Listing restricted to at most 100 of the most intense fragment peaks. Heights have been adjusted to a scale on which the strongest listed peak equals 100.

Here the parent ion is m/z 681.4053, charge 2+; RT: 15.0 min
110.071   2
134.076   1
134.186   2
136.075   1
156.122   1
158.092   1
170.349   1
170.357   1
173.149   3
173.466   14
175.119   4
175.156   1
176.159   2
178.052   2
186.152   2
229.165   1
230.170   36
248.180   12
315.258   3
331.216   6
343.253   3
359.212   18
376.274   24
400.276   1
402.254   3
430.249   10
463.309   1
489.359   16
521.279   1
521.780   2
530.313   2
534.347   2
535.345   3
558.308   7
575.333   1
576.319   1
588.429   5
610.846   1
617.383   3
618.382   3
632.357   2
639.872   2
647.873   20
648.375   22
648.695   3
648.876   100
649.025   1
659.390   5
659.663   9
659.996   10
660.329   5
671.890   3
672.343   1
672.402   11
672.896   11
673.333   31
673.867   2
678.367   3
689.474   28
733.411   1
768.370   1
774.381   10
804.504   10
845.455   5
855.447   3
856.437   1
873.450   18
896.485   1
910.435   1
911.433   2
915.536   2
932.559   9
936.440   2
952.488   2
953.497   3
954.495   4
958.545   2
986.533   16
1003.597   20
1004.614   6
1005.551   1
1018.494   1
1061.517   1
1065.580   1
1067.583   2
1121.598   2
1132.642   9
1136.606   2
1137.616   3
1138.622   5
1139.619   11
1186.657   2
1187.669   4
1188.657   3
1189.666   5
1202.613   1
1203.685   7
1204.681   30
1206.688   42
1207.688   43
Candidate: [TMT6plex]-EAQDTVLK[TMT6plex] [0.99]
Modified residues: a TMT 6/10/11-plex tag on the N-terminus and a TMT 6/10/11-plex tag on K8 | Monoisotopic mass: 1360.7968 Da | Precursor error: -0.5 ppm | Matched intensity: 39% | Bonds covered: 7 of 7 | Protein match: U4/U6 snRNA-associated-splicing factor PRP24 (CTHT_0047040, G0S9S9) | Protein's organism: Chaetomium thermophilum | Precursor neutral mass: 1360.796 Da | Order not fixed by the main ion series: none
Assignments: y1 at 376.274, y2 at 489.359, y3 at 588.429, y4 at 689.474, y5 at 804.504, y6 at 932.559, y7 at 1003.597, b1 at 359.212, b2 at 430.249, b3 at 558.308, b4 at 673.333, b5 at 774.381, b6 at 873.450, b7 at 986.533, y6-NH3 at 915.536, b6-H2O at 855.447, a1 at 331.216, a2 at 402.254, a3 at 530.313, a6 at 845.455, a7 at 958.545, parent-H2O 2+ at 672.402, parent-NH3 2+ at 672.896, cleaved tag at 230.170

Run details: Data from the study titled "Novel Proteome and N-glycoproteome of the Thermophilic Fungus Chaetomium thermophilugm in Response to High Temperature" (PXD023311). In terms of species, the sample is from Thermochaetoides thermophila. Conditions of this sample: strain: CGMCC 3.17990; material: mycelium; medium: CCM medium; time: 3 days growth; temperature: 30, 50 and 55 °C mixed in one TMT set; fraction: 8. Protease: trypsin. Measured on Q Exactive Plus (HCD).